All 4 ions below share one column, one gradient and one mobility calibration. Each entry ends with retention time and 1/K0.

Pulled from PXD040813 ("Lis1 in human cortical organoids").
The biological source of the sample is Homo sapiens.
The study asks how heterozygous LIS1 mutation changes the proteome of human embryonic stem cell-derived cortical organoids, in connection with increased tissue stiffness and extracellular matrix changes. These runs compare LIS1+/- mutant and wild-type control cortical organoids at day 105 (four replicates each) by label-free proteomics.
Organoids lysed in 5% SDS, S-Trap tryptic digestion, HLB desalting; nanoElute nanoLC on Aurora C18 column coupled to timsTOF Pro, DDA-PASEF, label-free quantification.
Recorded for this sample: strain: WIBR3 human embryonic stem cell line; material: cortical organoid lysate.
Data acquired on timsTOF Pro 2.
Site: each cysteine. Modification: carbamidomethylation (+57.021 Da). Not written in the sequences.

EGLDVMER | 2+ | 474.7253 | 30.4 min | 0.776
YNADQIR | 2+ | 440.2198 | 11.2 min | 0.761
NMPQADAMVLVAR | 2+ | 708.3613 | 52.3 min | 1.022
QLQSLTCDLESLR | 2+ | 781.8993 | 58.9 min | 1.000